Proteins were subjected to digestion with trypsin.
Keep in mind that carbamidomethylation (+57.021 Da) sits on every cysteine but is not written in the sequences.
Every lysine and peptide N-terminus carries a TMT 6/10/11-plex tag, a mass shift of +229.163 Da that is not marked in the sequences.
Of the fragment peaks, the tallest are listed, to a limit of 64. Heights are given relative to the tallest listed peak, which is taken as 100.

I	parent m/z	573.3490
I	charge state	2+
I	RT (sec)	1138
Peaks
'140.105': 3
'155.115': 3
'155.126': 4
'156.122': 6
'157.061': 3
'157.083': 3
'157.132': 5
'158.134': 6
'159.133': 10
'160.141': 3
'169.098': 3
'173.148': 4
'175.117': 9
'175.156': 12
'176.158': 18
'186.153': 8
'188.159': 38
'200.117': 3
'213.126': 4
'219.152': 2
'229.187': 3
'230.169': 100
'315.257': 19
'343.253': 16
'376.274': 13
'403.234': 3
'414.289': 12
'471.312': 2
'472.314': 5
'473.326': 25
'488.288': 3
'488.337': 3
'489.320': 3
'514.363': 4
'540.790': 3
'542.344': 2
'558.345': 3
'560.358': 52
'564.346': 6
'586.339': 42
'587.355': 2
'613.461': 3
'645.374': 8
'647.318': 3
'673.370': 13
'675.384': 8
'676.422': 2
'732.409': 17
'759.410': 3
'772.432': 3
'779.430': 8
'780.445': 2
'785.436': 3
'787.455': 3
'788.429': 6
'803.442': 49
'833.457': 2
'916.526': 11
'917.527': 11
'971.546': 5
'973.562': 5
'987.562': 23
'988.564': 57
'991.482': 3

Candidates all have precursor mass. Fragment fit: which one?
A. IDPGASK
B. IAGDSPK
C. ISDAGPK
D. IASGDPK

Candidate B.

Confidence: confident
Labelled peaks: 376.274 y_1, 473.326 y_2, 560.358 y_3, 675.384 y_4, 732.409 y_5, 803.442 y_6, 343.253 b_1, 414.289 b_2, 471.312 b_3, 586.339 b_4, 673.370 b_5, 542.344 y_3-H2O, 785.436 y_6-H2O, 315.257 a_1, 558.345 a_4, 645.374 a_5, 564.346 precursor-H2O++, 230.169 whole tag